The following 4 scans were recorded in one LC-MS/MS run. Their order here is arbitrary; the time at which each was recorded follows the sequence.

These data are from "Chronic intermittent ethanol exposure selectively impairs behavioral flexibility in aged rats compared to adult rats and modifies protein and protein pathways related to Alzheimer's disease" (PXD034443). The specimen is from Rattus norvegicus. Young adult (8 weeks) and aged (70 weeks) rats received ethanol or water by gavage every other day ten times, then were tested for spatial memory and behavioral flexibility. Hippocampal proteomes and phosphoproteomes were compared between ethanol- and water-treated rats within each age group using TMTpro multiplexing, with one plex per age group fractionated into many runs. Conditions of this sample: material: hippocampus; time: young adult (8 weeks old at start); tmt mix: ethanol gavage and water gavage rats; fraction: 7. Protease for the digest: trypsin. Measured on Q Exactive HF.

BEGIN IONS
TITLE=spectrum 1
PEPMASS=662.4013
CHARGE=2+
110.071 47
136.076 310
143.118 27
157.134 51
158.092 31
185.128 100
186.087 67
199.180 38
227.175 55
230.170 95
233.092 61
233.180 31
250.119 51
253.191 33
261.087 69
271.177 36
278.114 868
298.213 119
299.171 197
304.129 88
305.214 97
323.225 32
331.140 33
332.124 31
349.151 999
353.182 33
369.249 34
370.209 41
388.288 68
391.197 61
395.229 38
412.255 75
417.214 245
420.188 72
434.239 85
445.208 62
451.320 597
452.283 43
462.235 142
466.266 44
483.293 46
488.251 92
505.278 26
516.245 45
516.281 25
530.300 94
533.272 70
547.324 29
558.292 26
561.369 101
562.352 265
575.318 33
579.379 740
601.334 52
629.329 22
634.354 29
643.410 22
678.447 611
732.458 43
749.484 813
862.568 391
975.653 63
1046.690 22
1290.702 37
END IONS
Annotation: y1 = 451.320, y2 = 579.379, y3 = 678.447, y4 = 749.484, y5 = 862.568, y6 = 975.653, y7 = 1046.690, b2 = 278.114, b3 = 349.151, b4 = 462.235, b5 = 575.318, y2-H2O = 561.369, y2-NH3 = 562.352, y4-NH3 = 732.458, b2-NH3 = 261.087, b3-H2O = 331.140, b3-NH3 = 332.124, b4-NH3 = 445.208, b5-NH3 = 558.292, b6-NH3 = 629.329, a2 = 250.119, a4 = 434.239, a5 = 547.324, internal AL-CO = 157.134, internal NA-CO = 158.092, internal AL = 185.128, internal NA = 186.087, internal LL-CO = 199.180, internal LL = 227.175, internal ALL = 298.213, internal NAL = 299.171, internal ALLA = 369.249, internal NALL = 412.255, immonium Y = 136.076, intact tag = 305.214
Match: YNALLAVQK(tmtpro) (0.99)
Eluted at 67.6 min

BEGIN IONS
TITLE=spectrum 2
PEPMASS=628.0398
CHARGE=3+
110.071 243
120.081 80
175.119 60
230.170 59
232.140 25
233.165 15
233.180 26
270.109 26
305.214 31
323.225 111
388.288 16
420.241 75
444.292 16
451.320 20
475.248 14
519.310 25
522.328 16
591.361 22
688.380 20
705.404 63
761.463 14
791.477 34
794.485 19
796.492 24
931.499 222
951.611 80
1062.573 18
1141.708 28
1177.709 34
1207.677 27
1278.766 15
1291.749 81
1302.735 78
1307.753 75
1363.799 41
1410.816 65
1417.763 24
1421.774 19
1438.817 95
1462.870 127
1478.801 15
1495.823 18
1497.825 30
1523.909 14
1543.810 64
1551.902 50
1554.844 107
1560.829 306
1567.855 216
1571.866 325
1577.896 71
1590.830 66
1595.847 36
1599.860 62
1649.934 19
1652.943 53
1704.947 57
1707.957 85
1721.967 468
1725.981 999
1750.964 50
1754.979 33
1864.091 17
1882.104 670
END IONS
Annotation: y1 = 175.119, y2 = 232.140, y4 = 444.292, y5 = 591.361, y6 = 705.404, y8 = 931.499, y9 = 1363.799, y10 = 1462.870, b1 = 420.241, b2 = 519.310, b3 = 951.611, b5 = 1177.709, b6 = 1291.749, b7 = 1438.817, b8 = 1551.902, y6-NH3 = 688.380, a7 = 1410.816, a8 = 1523.909, p = 1882.104, immonium F = 120.081, intact tag = 305.214
Match: (tmtpro)-DVK(tmtpro)PENFLVGR (0.99)
Eluted at 69.5 min

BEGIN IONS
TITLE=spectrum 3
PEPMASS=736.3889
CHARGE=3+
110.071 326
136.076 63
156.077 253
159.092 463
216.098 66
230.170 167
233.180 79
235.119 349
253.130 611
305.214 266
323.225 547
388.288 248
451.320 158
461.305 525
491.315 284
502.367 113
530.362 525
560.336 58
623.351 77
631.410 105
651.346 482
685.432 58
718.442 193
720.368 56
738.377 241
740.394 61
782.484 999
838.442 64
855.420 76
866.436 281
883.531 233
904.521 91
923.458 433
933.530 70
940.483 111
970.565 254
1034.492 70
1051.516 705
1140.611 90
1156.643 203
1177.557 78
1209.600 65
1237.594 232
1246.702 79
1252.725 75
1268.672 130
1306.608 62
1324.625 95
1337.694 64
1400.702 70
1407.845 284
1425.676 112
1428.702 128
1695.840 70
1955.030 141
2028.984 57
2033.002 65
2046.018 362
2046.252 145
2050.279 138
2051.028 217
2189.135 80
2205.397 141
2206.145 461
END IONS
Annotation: y1 = 156.077, y2 = 253.130, y3 = 685.432, y4 = 782.484, y5 = 883.531, y6 = 970.565, y7 = 1156.643, b2 = 491.315, b3 = 651.346, b4 = 738.377, b5 = 866.436, b6 = 923.458, b7 = 1051.516, b8 = 1237.594, b9 = 1324.625, b10 = 1425.676, b12 = 1955.030, y2-H2O = 235.119, b4-H2O = 720.368, b7-NH3 = 1034.492, b9-H2O = 1306.608, a3 = 623.351, a5 = 838.442, a8 = 1209.600, internal SQ = 216.098, internal PK(tmtpro)-CO = 502.367, internal PK(tmtpro) = 530.362, internal TPK(tmtpro) = 631.410, internal STPK(tmtpro) = 718.442, immonium H = 110.071, immonium W = 159.092, intact tag = 305.214
Match: (tmtpro)-SVC(cam)SQGQWSTPK(tmtpro)PH (0.99)
Eluted at 50.2 min

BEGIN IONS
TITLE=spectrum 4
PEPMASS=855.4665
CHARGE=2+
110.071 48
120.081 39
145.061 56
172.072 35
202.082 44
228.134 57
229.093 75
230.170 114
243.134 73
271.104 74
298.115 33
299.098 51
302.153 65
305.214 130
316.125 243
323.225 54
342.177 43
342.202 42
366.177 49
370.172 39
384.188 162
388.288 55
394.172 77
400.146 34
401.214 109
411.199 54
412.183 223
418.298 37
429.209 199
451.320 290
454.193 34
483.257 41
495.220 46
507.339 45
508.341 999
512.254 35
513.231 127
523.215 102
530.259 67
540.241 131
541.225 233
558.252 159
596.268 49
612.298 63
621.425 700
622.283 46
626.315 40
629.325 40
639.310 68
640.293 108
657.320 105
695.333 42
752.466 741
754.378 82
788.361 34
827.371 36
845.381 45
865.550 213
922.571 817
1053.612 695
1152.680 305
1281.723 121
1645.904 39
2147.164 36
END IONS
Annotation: y1 = 451.320, y2 = 508.341, y3 = 621.425, y4 = 752.466, y5 = 865.550, y6 = 922.571, y7 = 1053.612, y8 = 1152.680, y9 = 1281.723, b2 = 145.061, b3 = 202.082, b4 = 316.125, b5 = 429.209, b6 = 558.252, b7 = 657.320, b8 = 788.361, b9 = 845.381, b4-H2O = 298.115, b4-NH3 = 299.098, b5-H2O = 411.199, b5-NH3 = 412.183, b6-H2O = 540.241, b6-NH3 = 541.225, b7-H2O = 639.310, b7-NH3 = 640.293, b9-H2O = 827.371, a5 = 401.214, a6 = 530.259, a7 = 629.325, internal GN = 172.072, internal NL = 228.134, internal GGN = 229.093, internal LE = 243.134, internal MGL = 302.153, internal GGNL = 342.177, internal LEV = 342.202, intact tag = 305.214
Match: SGGNLEVMGLMLGK(tmtpro) (0.99)
Eluted at 97.0 min